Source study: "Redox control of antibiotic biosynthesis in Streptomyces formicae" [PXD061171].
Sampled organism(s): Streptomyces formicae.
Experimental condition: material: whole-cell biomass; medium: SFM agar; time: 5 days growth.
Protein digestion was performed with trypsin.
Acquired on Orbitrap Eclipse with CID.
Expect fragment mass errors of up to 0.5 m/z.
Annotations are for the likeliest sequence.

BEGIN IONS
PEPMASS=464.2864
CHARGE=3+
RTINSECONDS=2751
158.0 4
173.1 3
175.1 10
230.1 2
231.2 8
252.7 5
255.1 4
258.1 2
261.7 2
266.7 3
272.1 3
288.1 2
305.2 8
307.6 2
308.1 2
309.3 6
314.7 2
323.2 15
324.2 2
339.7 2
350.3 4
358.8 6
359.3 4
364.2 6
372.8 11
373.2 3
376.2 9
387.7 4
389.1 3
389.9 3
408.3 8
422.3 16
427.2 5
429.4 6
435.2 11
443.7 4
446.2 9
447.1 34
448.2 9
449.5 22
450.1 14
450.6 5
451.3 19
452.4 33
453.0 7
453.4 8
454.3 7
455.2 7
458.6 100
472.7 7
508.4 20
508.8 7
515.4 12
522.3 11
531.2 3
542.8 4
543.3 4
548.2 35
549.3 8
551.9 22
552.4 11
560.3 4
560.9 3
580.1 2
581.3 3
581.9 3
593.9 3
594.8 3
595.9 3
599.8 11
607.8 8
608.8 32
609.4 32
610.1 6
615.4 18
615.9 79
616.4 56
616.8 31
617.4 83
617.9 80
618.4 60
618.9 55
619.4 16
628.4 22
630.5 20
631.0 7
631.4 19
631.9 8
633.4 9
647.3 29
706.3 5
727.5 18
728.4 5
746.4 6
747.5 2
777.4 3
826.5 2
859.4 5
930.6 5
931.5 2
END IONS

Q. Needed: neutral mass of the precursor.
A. 1389.837 Da, i.e. (m/z − 1.00728) × 3.

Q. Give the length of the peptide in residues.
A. 10 residues long.

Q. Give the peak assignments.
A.
y(1) 175.1
y(3) 376.2
y(4) 447.1
y(5) 548.2
y(6) 647.3
y(7) 746.4
y(8) 859.4
y(9) 930.6
b(3)²⁺ 323.2
b(4)²⁺ 372.8
b(5)²⁺ 422.3
b(7)²⁺ 508.4
b(8)²⁺ 551.9
b(9)²⁺ 608.8
b(2)-NH3 515.4
b(3)-NH3 628.4
b(4)-NH3 727.5
b(9)-H2O²⁺ 599.8
a(3) 617.4
precursor-H2O³⁺ 458.6
y(4) M+1 448.2
y(5) M+1 549.3
b(4)-NH3 M+1 728.4
y(7) M+1 747.5
y(9) M+1 931.5

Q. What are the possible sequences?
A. [+304.2071]-RALVVTASNR (prob. 99%)

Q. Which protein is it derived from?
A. MogA/MoaB family molybdenum cofactor biosynthesis protein (J4032_33105, A0ABY3WU87), residues 28 to 37 (not unique: other genes encoding it, 1).

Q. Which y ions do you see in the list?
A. y1, y3, y4, y5, y6, y7, y8 and y9.